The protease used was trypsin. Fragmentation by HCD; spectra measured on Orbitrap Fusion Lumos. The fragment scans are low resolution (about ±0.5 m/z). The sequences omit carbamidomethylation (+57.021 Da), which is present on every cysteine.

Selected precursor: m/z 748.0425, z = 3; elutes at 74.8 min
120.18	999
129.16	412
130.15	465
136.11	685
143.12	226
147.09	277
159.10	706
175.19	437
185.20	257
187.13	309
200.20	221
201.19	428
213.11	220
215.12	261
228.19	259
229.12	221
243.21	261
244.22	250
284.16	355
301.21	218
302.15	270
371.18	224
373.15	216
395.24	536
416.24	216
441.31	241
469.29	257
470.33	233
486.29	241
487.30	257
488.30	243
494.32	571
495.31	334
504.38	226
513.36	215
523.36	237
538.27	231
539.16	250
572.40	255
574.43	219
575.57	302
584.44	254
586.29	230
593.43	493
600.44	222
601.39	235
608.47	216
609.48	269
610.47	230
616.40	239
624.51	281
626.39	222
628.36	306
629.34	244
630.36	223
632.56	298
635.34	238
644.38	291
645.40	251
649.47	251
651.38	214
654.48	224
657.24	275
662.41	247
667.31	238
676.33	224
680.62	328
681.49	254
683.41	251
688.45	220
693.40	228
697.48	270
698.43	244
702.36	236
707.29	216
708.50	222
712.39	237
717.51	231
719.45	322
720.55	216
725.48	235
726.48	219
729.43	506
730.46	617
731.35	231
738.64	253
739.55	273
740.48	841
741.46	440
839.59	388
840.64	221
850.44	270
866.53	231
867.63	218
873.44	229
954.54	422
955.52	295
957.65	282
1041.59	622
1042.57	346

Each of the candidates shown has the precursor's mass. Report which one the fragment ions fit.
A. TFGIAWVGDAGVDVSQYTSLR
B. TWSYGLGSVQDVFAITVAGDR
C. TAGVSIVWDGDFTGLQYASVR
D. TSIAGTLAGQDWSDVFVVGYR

Answer: D (TSIAGTLAGQDWSDVFVVGYR). The number of matched b and y ions is 3 for A, 5 for B, 5 for C and 12 for D.

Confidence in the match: 99%
Peak identities:
imm. F 120.18
imm. Y 136.11
imm. W 159.10
y(1) 175.19
b(3) 302.15
y(3) 395.24
y(4) 494.32
b(6)-H2O 513.36
y(5) 593.43
b(12)(2+) 601.39
a(7) 616.40
b(7)-H2O 626.39
b(7) 644.38
b(8)-H2O 697.48
b(14)(2+) 702.36
y(6) 740.48
y(6) M+1 741.46
y(7) 839.59
y(7) M+1 840.64
y(8) 954.54
y(8) M+1 955.52
y(9) 1041.59
y(9) M+1 1042.57